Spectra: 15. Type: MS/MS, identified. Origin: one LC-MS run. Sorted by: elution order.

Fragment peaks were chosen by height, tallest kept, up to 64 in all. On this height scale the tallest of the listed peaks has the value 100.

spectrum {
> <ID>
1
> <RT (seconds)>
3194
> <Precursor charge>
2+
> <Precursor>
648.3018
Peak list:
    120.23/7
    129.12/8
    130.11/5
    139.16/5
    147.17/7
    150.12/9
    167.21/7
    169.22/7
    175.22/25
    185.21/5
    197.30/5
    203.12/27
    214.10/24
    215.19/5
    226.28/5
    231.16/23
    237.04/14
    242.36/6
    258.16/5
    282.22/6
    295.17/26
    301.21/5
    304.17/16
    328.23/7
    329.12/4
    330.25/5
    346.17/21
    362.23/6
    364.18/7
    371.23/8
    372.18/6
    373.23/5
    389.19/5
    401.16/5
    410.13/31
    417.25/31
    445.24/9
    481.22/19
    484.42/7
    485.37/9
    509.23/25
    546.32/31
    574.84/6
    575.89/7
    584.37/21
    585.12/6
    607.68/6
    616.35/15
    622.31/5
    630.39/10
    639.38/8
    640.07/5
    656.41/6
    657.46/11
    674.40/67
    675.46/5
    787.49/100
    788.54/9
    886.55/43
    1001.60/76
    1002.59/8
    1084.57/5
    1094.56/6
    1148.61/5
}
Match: M(ox)M(ox)DVIQEIER
Match confidence: near certain, 99%
Next best: none close
Modifications: oxidation on M1 and oxidation on M2 | Calculated monoisotopic mass: 1294.5897 Da
Fragment assignments:
* 787.49 = y(6)+
* 1001.60 = y(8)+
* 674.40 = y(5)+
* 886.55 = y(7)+
* 410.13 = b(3)+
* 546.32 = y(4)+
* 417.25 = y(3)+
* 295.17 = b(2)+
* 509.23 = b(4)+
* 175.22 = y(1)+
* 481.22 = a(4)+
* 304.17 = y(2)+
* 657.46 = y(5)-NH3+
* 788.54 = y(6)+ iso1
* 639.38 = p-H2O++
* 1002.59 = y(8)+ iso1
* 120.23 = a(1)+
* 656.41 = y(5)-H2O+
* 574.84 = y(9)++
* 622.31 = b(5)+
* 675.46 = y(5)+ iso1
* 1148.61 = y(9)+

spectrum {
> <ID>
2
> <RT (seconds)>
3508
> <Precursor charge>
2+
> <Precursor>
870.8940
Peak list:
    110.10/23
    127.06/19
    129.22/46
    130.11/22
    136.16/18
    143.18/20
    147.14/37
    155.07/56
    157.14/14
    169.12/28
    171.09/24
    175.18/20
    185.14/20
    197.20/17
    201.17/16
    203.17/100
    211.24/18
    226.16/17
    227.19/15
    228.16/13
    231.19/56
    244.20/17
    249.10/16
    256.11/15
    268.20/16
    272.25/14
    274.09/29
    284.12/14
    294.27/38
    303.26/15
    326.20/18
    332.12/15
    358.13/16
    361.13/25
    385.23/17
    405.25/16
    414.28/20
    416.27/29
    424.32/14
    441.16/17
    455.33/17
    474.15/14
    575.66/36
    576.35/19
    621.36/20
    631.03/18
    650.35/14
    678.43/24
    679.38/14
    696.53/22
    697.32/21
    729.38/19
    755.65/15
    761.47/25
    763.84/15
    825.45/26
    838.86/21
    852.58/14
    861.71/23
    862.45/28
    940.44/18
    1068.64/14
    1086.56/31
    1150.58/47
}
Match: VMTGDSPLDM(ox)GPTEFK
Match confidence: near certain, 99%
Next best: none close
Modifications: oxidation on M10 | Calculated monoisotopic mass: 1739.7746 Da
Fragment assignments:
* 203.17 = a(2)+
* 231.19 = b(2)+
* 1150.58 = y(10)+
* 129.22 = y(1)-H2O+
* 294.27 = y(2)+
* 147.14 = y(1)+
* 575.66 = y(10)++
* 825.45 = y(7)+
* 678.43 = y(6)+
* 621.36 = y(5)+
* 940.44 = y(8)+
* 405.25 = y(3)-H2O+
* 332.12 = b(3)+
* 679.38 = y(6)+ iso1

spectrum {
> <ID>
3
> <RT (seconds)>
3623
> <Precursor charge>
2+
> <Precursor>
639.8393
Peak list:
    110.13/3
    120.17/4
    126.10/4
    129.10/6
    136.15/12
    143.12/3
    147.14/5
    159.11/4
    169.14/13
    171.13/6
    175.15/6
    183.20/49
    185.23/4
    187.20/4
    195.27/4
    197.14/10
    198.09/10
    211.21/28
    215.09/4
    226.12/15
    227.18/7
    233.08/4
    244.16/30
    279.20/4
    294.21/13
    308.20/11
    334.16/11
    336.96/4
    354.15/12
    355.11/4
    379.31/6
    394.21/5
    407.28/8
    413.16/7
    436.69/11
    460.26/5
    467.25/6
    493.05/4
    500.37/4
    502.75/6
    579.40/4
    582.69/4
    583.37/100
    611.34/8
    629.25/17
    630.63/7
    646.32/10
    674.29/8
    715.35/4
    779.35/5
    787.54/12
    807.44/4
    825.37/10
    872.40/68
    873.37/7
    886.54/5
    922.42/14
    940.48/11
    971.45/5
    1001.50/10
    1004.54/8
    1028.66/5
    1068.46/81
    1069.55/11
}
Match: LPPVPEWSEPK
Match confidence: near certain, 99%
Next best: none close
Modifications: none | Calculated monoisotopic mass: 1277.6656 Da | Source protein: Uncharacterized protein (SPN3US_0098, G5DEJ1)
Fragment assignments:
* 583.37 = y(10)++
* 1068.46 = y(9)+
* 872.40 = y(7)+
* 183.20 = a(2)+
* 244.16 = y(2)+
* 211.21 = b(2)+
* 629.25 = y(5)-NH3+
* 226.12 = y(2)-H2O+
* 308.20 = b(3)+
* 436.69 = y(7)++
* 1069.55 = y(9)+ iso1
* 646.32 = y(5)+
* 407.28 = b(4)+
* 873.37 = y(7)+ iso1
* 379.31 = a(4)+
* 129.10 = y(1)-H2O+
* 460.26 = y(4)+
* 971.45 = y(8)+
* 147.14 = y(1)+
* 159.11 = imm. W

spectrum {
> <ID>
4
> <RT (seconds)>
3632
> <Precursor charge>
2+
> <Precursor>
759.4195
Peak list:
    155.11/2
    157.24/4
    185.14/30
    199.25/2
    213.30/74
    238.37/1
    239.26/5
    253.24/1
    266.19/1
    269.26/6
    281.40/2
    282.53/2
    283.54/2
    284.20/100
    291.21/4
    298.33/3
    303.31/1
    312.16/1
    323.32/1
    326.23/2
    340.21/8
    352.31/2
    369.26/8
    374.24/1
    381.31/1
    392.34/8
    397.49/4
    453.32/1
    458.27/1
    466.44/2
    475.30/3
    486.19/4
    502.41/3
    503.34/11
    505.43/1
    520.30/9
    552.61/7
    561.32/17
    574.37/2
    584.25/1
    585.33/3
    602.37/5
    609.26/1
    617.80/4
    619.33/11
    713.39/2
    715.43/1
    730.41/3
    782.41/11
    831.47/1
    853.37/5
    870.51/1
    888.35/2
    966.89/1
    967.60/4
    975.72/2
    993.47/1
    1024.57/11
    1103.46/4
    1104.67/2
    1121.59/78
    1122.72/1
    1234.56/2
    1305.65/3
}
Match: VLALPGNAYVQTGSK
Match confidence: near certain, 99%
Next best: none close
Modifications: none | Calculated monoisotopic mass: 1516.8249 Da | Source protein: Uncharacterized protein (SPN3US_0053, G5DEE6)
Fragment assignments:
* 284.20 = b(3)+
* 1121.59 = y(11)+
* 213.30 = b(2)+
* 185.14 = a(2)+
* 561.32 = y(11)++
* 503.34 = y(5)-NH3+
* 619.33 = y(6)+
* 1024.57 = y(10)+
* 782.41 = y(7)+
* 520.30 = y(5)+
* 369.26 = a(4)+
* 392.34 = y(4)+
* 853.37 = y(8)+
* 602.37 = y(6)-NH3+
* 1103.46 = y(11)-H2O+
* 291.21 = y(3)+
* 397.49 = b(4)+
* 617.80 = y(12)++
* 967.60 = y(9)+
* 475.30 = y(9)-H2O++
* 1305.65 = y(13)+
* 502.41 = y(5)-H2O+
* 1234.56 = y(12)+
* 1122.72 = y(11)+ iso1

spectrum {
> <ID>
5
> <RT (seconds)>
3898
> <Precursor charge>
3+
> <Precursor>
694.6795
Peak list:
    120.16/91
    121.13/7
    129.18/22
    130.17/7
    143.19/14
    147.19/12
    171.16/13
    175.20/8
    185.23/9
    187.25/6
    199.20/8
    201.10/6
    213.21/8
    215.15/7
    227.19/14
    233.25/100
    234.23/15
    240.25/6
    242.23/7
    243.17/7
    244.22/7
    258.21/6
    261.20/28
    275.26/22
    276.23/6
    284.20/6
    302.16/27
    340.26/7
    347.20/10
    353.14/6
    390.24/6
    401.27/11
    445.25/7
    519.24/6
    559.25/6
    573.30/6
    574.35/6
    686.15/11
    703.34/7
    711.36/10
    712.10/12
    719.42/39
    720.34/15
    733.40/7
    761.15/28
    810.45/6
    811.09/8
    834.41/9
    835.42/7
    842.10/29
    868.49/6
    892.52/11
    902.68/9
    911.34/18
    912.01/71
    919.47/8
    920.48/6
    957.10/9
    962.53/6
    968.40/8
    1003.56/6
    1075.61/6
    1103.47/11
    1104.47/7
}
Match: FLSDVVC(cam)ADLKDPTMDKK
Match confidence: near certain, 99%
Next best: none close
Modifications: carbamidomethylation on C7 | Calculated monoisotopic mass: 2081.0173 Da | Source protein: Uncharacterized protein (SPN3US_0032, G5DEC5)
Fragment assignments:
* 233.25 = a(2)+
* 120.16 = imm. F
* 719.42 = y(6)+
* 261.20 = b(2)+
* 761.15 = y(13)++
* 129.18 = y(1)-H2O+
* 275.26 = y(2)+
* 911.34 = y(16)++
* 720.34 = y(6)+ iso1
* 147.19 = y(1)+
* 892.52 = b(8)+
* 711.36 = y(12)++
* 834.41 = y(7)+
* 902.68 = y(16)-H2O++
* 445.25 = b(4)-H2O+
* 1075.61 = y(9)+
* 390.24 = y(3)+
* 810.45 = y(14)++
* 258.21 = y(2)-NH3+
* 962.53 = y(8)+

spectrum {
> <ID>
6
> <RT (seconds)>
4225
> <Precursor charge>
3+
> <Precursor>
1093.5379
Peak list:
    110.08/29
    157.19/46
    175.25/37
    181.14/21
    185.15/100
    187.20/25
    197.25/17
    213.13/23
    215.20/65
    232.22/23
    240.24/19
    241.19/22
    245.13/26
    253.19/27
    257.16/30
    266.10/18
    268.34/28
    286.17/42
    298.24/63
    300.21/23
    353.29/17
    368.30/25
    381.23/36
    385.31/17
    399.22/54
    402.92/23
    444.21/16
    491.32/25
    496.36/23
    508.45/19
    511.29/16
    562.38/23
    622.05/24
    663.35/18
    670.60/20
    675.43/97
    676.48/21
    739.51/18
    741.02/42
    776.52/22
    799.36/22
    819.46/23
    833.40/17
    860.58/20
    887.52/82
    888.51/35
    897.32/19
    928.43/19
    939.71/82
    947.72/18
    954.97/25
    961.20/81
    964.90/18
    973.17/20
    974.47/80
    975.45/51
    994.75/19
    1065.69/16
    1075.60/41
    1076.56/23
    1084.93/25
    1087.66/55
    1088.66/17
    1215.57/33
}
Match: LALTPM(ox)GTQAHEWFQAHQQISPDLATSQR
Match confidence: near certain, 99%
Next best: none close
Modifications: oxidation on M6 | Calculated monoisotopic mass: 3277.5938 Da
Fragment assignments:
* 185.15 = b(2)+
* 675.43 = y(6)+
* 887.52 = y(8)+
* 961.20 = y(25)+++
* 974.47 = y(9)+
* 298.24 = b(3)+
* 399.22 = b(4)+
* 975.45 = y(9)+ iso1
* 157.19 = a(2)+ or y(1)-H2O+
* 286.17 = y(2)-NH3+
* 741.02 = y(13)++
* 175.25 = y(1)+
* 888.51 = y(8)+ iso1
* 1215.57 = y(11)+
* 110.08 = imm. H
* 491.32 = y(4)+
* 562.38 = y(5)+
* 496.36 = b(5)+
* 776.52 = y(14)++
* 676.48 = y(6)+ iso1
* 860.58 = y(22)+++
* 994.75 = y(26)+++

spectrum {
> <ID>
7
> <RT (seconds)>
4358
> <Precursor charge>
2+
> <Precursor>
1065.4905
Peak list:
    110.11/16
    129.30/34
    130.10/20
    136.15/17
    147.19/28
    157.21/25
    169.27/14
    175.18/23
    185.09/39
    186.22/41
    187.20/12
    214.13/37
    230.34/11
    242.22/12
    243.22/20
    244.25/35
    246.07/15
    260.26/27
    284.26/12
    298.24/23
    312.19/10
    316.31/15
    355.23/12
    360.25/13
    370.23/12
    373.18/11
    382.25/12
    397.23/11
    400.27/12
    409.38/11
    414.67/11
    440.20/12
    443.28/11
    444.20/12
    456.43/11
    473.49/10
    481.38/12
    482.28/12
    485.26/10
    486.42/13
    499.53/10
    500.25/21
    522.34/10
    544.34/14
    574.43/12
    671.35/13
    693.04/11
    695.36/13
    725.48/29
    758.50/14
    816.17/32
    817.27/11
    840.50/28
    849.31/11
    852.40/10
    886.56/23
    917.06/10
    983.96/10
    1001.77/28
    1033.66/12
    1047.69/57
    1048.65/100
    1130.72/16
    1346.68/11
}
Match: NVIEGYSDAGQM(ox)FEDTLPK
Match confidence: very likely, 90%
Next best: none close
Modifications: oxidation on M12 | Calculated monoisotopic mass: 2128.9623 Da | Source protein: Uncharacterized protein (SPN3US_0008, G5DEA1)
Fragment assignments:
* 186.22 = a(2)+
* 214.13 = b(2)+
* 244.25 = y(2)+
* 129.30 = y(1)-H2O+
* 147.19 = y(1)+
* 136.15 = imm. Y
* 849.31 = y(7)+
* 456.43 = b(4)+
* 485.26 = a(5)+

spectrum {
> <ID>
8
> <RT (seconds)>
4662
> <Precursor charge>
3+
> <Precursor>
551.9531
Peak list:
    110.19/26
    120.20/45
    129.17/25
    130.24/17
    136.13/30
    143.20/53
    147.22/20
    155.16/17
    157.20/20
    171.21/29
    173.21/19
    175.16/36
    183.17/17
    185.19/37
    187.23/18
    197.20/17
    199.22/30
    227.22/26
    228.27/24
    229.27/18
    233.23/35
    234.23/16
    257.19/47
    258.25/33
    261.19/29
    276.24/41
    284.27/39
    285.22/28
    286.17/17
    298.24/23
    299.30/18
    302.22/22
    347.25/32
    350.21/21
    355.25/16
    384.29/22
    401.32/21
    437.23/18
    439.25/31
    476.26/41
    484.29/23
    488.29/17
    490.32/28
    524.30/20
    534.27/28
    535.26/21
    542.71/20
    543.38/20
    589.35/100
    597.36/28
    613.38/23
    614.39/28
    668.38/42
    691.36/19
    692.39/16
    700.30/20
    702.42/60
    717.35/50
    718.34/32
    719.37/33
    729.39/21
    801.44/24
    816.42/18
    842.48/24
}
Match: GLPEGAEIAVQLEGDR
Match confidence: very likely, 90%
Next best: none close
Modifications: none | Calculated monoisotopic mass: 1652.8370 Da
Fragment assignments:
* 589.35 = y(5)+
* 143.20 = a(2)+
* 717.35 = y(6)+
* 476.26 = y(4)+
* 175.16 = y(1)+
* 347.25 = y(3)+
* 171.21 = b(2)+
* 384.29 = b(8)++
* 524.30 = b(11)-H2O++
* 157.20 = y(1)-H2O+
* 816.42 = y(7)+

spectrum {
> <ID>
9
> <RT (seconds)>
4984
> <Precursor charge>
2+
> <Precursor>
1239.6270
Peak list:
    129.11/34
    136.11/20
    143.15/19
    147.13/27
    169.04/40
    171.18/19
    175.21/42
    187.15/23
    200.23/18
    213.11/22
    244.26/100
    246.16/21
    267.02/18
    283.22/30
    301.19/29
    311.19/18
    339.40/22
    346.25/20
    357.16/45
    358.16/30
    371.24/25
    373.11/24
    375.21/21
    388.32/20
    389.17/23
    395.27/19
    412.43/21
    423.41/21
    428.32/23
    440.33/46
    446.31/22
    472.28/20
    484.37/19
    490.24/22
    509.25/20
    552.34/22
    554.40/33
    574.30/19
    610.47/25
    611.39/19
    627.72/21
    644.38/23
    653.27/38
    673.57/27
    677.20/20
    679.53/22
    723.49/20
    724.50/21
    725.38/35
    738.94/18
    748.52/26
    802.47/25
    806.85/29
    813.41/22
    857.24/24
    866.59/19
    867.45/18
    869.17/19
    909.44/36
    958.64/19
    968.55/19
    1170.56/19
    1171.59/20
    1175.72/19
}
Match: ENGIETVKDFVYTDAELNPVPK
Match confidence: very likely, 90%
Next best: none close
Modifications: none | Calculated monoisotopic mass: 2477.2326 Da | Source protein: Putative virion structural protein 10 (SPN3US_0084, G5DEH7)
Fragment assignments:
* 244.26 = y(2)+
* 440.33 = y(4)+
* 725.38 = b(7)-H2O+
* 129.11 = y(1)-H2O+
* 554.40 = y(5)+
* 283.22 = b(3)-H2O+
* 301.19 = b(3)+
* 673.57 = y(12)++
* 147.13 = y(1)+
* 644.38 = b(6)+
* 136.11 = imm. Y
* 958.64 = a(9)+
* 968.55 = b(9)-H2O+

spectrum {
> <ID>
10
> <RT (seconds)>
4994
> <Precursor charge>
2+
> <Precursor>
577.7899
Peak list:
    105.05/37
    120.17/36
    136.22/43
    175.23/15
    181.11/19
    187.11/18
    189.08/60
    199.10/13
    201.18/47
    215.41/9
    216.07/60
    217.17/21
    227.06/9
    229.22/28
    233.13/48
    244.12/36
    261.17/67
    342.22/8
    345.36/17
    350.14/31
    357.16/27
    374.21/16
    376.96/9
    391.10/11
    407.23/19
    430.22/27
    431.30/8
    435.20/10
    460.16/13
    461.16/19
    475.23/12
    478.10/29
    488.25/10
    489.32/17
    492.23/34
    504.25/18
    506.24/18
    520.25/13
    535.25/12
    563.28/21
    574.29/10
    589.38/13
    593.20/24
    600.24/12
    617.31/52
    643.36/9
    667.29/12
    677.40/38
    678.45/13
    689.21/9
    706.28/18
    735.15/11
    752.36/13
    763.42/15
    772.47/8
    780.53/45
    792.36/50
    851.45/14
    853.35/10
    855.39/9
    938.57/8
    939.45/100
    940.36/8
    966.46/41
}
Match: FLLDQYADIG
Match confidence: near certain, 99%
Next best: none close
Modifications: none | Calculated monoisotopic mass: 1153.5655 Da | Source protein: Uncharacterized protein (SPN3US_0039, G5DED2)
Fragment assignments:
* 261.17 = b(2)+
* 189.08 = y(2)+
* 617.31 = b(5)+
* 233.13 = a(2)+
* 780.53 = b(6)+
* 136.22 = imm. Y
* 966.46 = b(8)+
* 357.16 = y(4)-H2O+
* 489.32 = b(4)+
* 374.21 = b(3)+
* 763.42 = b(6)-NH3+ or y(7)-H2O+
* 851.45 = b(7)+
* 752.36 = a(6)+
* 589.38 = a(5)+
* 520.25 = y(5)-H2O+
* 600.24 = b(5)-NH3+

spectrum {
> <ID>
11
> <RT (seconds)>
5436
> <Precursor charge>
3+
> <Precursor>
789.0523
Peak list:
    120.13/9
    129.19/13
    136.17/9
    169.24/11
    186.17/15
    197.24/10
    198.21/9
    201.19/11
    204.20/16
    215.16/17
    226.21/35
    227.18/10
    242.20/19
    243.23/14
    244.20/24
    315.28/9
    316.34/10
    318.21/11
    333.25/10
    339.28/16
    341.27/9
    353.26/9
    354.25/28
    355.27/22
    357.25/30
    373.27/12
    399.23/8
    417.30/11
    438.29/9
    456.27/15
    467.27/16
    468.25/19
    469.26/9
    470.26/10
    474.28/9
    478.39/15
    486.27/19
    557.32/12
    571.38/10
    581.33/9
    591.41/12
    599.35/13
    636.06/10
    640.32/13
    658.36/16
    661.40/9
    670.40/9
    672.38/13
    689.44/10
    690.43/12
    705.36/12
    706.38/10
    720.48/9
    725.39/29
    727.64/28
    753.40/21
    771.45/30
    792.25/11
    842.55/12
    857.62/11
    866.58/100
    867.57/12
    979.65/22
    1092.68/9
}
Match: ANPQQILQSDAEDIHSWVEGK
Match confidence: very likely, 90%
Next best: none close
Modifications: none | Calculated monoisotopic mass: 2364.1346 Da
Fragment assignments:
* 204.20 = y(2)+
* 478.39 = y(8)++
* 186.17 = b(2)+ or y(2)-H2O+
* 129.19 = y(1)-H2O+
* 705.36 = y(6)+
* 842.55 = y(7)+
* 857.62 = y(15)++
* 333.25 = y(3)+
* 636.06 = y(11)++

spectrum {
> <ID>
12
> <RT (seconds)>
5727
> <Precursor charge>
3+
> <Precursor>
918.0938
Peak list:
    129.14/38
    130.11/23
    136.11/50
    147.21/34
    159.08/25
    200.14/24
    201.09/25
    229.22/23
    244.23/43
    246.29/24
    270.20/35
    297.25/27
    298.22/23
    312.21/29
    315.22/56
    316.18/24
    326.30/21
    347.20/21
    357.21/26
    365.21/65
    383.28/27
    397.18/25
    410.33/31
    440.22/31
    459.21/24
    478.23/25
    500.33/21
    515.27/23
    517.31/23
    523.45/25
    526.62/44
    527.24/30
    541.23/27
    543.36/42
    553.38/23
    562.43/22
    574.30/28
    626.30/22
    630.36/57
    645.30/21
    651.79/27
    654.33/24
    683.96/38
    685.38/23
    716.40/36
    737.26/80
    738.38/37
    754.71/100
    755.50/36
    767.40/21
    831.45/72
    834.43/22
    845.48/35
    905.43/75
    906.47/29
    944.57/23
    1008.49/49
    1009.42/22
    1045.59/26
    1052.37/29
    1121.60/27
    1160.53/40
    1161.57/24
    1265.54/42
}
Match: DPVM(ox)DYPAM(ox)AQDLLDTLDAQQIEK
Match confidence: near certain, 99%
Next best: none close
Modifications: oxidation on M4 and oxidation on M9 | Calculated monoisotopic mass: 2751.2619 Da
Fragment assignments:
* 737.26 = b(6)+
* 905.43 = b(8)+
* 831.45 = y(7)+
* 136.11 = imm. Y
* 1008.49 = y(18)++
* 1160.53 = y(10)+
* 683.96 = b(12)++
* 129.14 = y(1)-H2O+
* 738.38 = b(6)+ iso1
* 716.40 = y(6)+
* 845.48 = b(15)-H2O++
* 147.21 = y(1)+
* 1052.37 = b(9)+
* 312.21 = b(3)+
* 906.47 = b(8)+ iso1
* 574.30 = b(5)+
* 1045.59 = y(9)+
* 523.45 = y(9)++
* 1161.57 = y(10)+ iso1
* 459.21 = b(4)+
* 944.57 = y(8)+
* 517.31 = y(4)+
* 626.30 = b(11)++
* 562.43 = b(10)++
* 834.43 = b(7)+
* 500.33 = y(4)-NH3+
* 645.30 = y(5)+

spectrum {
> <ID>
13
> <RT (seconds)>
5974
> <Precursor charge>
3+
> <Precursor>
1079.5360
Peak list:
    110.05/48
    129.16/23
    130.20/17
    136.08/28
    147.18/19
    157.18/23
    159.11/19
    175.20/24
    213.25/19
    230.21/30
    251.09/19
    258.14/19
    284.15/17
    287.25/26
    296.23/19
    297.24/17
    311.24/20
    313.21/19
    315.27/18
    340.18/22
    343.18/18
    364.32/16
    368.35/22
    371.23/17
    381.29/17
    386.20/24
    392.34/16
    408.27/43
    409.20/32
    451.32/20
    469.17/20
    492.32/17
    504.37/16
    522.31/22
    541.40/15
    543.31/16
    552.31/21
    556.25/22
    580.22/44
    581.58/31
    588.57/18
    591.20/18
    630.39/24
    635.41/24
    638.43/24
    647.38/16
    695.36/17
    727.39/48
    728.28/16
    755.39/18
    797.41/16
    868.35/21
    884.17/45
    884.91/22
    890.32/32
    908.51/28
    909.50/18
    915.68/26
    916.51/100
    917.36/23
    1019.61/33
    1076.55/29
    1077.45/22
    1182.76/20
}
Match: VGTGATGDIATVHLLPPTLM(ox)AQWYFGDSSSK
Match confidence: very likely, 90%
Next best: none close
Modifications: oxidation on M20 | Calculated monoisotopic mass: 3235.5860 Da
Fragment assignments:
* 727.39 = y(7)+
* 110.05 = imm. H
* 580.22 = y(6)+
* 408.27 = y(4)+
* 890.32 = y(8)+
* 230.21 = a(3)+
* 1076.55 = y(9)+
* 136.08 = imm. Y
* 287.25 = a(4)+
* 386.20 = b(5)+
* 638.43 = y(11)++ or b(14)-H2O++
* 129.16 = a(2)+ or y(1)-H2O+
* 157.18 = b(2)+
* 1077.45 = y(9)+ iso1
* 159.11 = imm. W
* 147.18 = y(1)+
* 258.14 = b(3)+
* 315.27 = b(4)+
* 647.38 = b(14)++
* 364.32 = y(7)++
* 728.28 = y(7)+ iso1

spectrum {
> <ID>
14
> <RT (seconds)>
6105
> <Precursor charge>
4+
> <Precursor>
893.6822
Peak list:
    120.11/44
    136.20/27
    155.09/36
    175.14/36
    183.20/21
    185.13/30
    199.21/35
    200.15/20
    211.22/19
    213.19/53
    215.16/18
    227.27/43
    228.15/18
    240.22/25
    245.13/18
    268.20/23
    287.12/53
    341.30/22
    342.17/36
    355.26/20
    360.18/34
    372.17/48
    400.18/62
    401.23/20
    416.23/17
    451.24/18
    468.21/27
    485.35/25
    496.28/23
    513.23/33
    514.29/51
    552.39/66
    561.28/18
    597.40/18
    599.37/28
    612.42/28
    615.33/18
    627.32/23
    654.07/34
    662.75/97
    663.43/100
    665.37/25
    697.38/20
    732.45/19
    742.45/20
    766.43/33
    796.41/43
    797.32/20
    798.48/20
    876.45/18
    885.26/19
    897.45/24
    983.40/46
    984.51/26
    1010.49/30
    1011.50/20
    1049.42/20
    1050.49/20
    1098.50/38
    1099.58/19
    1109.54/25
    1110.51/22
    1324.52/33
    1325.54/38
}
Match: GDNLIVLTPSDHM(ox)LVPDFPGLPEDGC(cam)TITFER
Match confidence: very likely, 90%
Next best: none close
Modifications: oxidation on M13 and carbamidomethylation on C26 | Calculated monoisotopic mass: 3570.7011 Da
Fragment assignments:
* 662.75 = y(11)++
* 552.39 = y(4)+
* 400.18 = b(4)+
* 287.12 = b(3)+
* 983.40 = y(8)+
* 120.11 = imm. F
* 796.41 = y(14)++
* 1325.54 = y(23)++
* 1098.50 = y(9)+
* 155.09 = b(2)-H2O+
* 175.14 = y(1)+
* 1324.52 = y(11)+
* 513.23 = b(5)+
* 766.43 = y(6)+
* 1010.49 = b(10)+
* 612.42 = b(6)+
* 984.51 = y(8)+ iso1
* 665.37 = y(5)+
* 496.28 = b(5)-NH3+
* 798.48 = a(8)+
* 401.23 = b(4)+ iso1
* 1011.50 = b(10)+ iso1
* 1099.58 = y(9)+ iso1
* 451.24 = y(3)+

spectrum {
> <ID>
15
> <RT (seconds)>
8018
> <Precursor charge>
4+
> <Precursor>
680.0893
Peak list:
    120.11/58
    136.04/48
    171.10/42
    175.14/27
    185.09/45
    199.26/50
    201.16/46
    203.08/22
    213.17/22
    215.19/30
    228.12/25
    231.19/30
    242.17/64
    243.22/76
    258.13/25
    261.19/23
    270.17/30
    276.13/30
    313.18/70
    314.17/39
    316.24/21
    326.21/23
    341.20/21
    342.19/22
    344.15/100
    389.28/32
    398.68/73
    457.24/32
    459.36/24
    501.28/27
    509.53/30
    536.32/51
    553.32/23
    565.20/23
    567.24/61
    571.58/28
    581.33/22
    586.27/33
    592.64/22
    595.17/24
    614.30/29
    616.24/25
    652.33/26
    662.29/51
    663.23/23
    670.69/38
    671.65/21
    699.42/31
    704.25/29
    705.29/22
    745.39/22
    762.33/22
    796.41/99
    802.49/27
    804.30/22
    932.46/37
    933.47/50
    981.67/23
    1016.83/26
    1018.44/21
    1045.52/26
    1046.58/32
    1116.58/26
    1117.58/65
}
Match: DDLLEVAMELEHIALNDPYFIEK
Match confidence: near certain, 99%
Next best: none close
Modifications: none | Calculated monoisotopic mass: 2716.3306 Da
Fragment assignments:
* 344.15 = b(3)+
* 796.41 = y(6)+
* 398.68 = y(6)++
* 120.11 = imm. F
* 536.32 = y(4)+
* 662.29 = y(11)++
* 136.04 = imm. Y
* 586.27 = b(5)+
* 389.28 = y(3)+
* 457.24 = b(4)+
* 699.42 = y(5)+
* 231.19 = b(2)+
* 276.13 = y(2)+
* 258.13 = y(2)-H2O+
* 981.67 = y(16)++
* 326.21 = b(3)-H2O+
* 203.08 = a(2)+
* 316.24 = a(3)+

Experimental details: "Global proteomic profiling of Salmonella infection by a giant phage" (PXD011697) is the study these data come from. Material from Salmonella phage SPN3US was analysed. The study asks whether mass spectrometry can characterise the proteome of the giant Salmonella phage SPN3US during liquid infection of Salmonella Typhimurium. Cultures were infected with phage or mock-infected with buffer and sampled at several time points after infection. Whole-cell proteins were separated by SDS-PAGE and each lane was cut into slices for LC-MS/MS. Sample conditions: material: cells; medium: M9CA medium with glucose. Enzymatic digestion was performed using trypsin. Acquisition instrument: Orbitrap Fusion Lumos. Fragment tolerance: 0.5 m/z.